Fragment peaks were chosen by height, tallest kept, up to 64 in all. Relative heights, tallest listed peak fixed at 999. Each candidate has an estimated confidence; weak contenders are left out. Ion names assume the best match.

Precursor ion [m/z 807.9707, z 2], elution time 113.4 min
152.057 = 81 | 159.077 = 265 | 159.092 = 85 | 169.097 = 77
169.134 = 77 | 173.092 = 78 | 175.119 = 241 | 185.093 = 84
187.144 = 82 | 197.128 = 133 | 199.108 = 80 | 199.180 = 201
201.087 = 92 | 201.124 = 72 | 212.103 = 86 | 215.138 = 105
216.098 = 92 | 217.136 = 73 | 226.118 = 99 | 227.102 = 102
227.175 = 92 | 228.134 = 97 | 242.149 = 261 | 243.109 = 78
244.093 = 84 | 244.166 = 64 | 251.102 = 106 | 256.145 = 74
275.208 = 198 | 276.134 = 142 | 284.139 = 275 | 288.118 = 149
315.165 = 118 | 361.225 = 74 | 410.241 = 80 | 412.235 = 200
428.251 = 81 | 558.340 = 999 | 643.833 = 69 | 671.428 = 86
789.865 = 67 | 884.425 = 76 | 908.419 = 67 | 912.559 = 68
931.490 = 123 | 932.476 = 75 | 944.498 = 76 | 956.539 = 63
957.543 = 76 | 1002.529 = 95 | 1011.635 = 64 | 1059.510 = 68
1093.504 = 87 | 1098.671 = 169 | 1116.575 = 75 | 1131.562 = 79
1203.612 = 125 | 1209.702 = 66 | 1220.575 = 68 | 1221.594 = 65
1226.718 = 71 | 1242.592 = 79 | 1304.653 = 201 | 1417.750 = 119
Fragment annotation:
275.208 → y2 +KK
558.340 → y4 +PW
671.428 → y5 +I
912.559 → y7 +QL
1011.635 → y8 +V
1098.671 → y9 +S
1226.718 → y10 +Q
242.149 → b3 +AGL
1209.702 → y10-NH3
315.165 → internal QSV
412.235 → internal PWK
428.251 → internal SVQL
159.092 → immonium W
Best candidate: AGLFQSVQLIPWKK
Confidence in the match: almost certain
PTMs: none; Intensity explained: 32%; Source protein: YCII-related domain protein (SPO3856, Q5LLR5); Protein positions: 73-86

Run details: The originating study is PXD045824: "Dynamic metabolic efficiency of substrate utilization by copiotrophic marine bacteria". Species listed for the study: Alteromonas macleodii and Ruegeria pomeroyi DSS-3. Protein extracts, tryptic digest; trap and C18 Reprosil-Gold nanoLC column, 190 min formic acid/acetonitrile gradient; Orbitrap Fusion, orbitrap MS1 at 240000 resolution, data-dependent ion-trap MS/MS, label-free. Sample details: strain: DSS-3; material: cells; medium: glucose + acetate. Cleaved with trypsin. Note that the instrument was Orbitrap Fusion.